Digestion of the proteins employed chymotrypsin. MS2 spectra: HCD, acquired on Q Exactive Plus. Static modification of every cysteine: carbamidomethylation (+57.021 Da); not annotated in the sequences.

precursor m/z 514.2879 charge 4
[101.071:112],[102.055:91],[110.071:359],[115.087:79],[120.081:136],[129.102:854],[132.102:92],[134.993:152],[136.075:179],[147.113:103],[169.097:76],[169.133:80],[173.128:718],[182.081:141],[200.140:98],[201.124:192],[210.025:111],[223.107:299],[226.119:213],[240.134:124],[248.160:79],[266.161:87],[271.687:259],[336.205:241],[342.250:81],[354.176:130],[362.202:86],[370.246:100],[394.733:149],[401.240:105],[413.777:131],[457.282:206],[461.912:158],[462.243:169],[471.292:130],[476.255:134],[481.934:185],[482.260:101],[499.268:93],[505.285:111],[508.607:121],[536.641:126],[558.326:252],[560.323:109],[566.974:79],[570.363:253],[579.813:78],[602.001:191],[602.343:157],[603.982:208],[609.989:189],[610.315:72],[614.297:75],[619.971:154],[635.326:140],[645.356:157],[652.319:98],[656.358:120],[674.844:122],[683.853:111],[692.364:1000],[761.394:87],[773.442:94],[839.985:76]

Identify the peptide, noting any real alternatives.
SIKQITPQQQEKSPVNTK
Chance of being right: 99%

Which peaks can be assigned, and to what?
y(12)++ at 692.36 | y(1)-H2O at 129.10 | a(2) at 173.13 | b(5) at 570.36 | y(5) at 558.33 | b(6)++ at 336.21 | b(4) at 457.28 | b(2) at 201.12 | y(12)+++ 13C at 462.24 | y(12)+++ at 461.91 | y(6) at 645.36 | y(11)-NH3++ at 635.33 | internal KQIT at 471.29 | internal PQQ at 354.18 | y(17)+++ at 656.36 | Q immonium at 101.07 | y(12)-NH3++ at 683.85 | y(1) at 147.11 | internal IKQ at 370.25 | y(7) at 773.44 | E immonium at 102.06 | y(3) at 362.20 | y(2) at 248.16 | y(10)++ at 579.81

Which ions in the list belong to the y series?
y1, y2, y3, y5, y6, y7, y10, y12 and y17.

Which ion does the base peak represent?
The peak at m/z 692.364 is assigned to y(12)++, which represents the last 12 residues (PQQQEKSPVNTK), charge 2+.

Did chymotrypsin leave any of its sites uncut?
No missed cleavages.